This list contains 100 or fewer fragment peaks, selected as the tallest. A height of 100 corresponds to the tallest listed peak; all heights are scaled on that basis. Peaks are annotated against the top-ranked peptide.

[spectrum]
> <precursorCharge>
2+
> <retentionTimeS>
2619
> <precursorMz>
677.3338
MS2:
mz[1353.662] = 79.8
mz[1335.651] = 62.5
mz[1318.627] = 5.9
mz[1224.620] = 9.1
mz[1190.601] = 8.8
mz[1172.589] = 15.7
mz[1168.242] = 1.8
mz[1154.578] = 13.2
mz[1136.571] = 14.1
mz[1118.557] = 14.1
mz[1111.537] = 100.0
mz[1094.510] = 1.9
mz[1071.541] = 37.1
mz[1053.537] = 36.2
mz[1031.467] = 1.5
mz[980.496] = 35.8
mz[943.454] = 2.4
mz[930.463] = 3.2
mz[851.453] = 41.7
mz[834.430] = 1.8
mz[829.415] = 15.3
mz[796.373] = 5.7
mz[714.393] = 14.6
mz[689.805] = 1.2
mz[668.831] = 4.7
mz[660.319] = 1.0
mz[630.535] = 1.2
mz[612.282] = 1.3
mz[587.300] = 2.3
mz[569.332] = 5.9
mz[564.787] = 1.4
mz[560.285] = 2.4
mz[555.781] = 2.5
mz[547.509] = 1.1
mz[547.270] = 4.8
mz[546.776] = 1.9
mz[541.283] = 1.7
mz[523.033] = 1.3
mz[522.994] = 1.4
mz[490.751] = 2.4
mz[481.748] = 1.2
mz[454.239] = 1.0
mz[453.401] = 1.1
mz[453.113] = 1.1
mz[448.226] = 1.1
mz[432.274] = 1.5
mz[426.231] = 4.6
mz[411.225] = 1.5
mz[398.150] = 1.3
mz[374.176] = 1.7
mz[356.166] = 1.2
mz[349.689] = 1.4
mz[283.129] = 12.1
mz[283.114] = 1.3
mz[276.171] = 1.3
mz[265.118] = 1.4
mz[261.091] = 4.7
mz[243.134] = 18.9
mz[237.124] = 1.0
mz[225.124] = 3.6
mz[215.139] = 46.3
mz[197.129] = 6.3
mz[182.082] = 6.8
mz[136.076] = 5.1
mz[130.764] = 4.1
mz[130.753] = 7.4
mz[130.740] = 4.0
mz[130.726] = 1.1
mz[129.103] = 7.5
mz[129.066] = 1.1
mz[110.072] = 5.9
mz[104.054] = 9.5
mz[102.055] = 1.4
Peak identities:
| m/z | ion |
|---|---|
| 1111.537 | y8 |
| 1353.662 | prec |
| 215.139 | a2 |
| 851.453 | y6 |
| 1071.541 | b8 |
| 1053.537 | b8-H2O |
| 980.496 | y7 |
| 243.134 | b2 |
| 1172.589 | b9 |
| 714.393 | y5 |
| 1154.578 | b9-H2O |
| 283.129 | y2 |
| 104.054 | M immonium |
| 1224.620 | y9 |
| 182.082 | y1 |
| 110.072 | H immonium |
| 569.332 | int. HRFK |
| 796.373 | b6 |
| 136.076 | Y immonium |
| 547.270 | y8-H2O++ |
| 261.091 | int. ME |
| 426.231 | y6++ |
| 225.124 | b2-H2O |
| 490.751 | y7++ |
| 943.454 | b7 |
| 1094.510 | y8-NH3 |
| 834.430 | y6-NH3 |
| 374.176 | b3 |
| 411.225 | y3 |
| 432.274 | int. RFK |
| 102.055 | a1 |
| 265.118 | y2-H2O |
| 398.150 | int. MEH |
| 276.171 | int. FK |
| 356.166 | b3-H2O |
| 481.748 | y7-H2O++ |
Candidate sequences:
- EIMEHRFKTY 0.99
Mods: none
Elemental formula: C61H92N16O17S
Mass error: -1.2 ppm
Matched intensity: 74%
Bond coverage: 9 of 9
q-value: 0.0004
Source protein: Structural maintenance of chromosomes protein 6 (SMC6, Q96SB8)
Location: 921-930
Measured neutral mass: 1352.653 Da

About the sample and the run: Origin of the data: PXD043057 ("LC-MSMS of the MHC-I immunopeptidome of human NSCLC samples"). Material from Homo sapiens was analysed. Sample details: material: lung tumor tissue; clinical group: non-small cell lung carcinoma; extract: MHC class I immunoprecipitation (W6/32), eluted peptides. Measurement was carried out with no protease digestion. Run on orbitrap.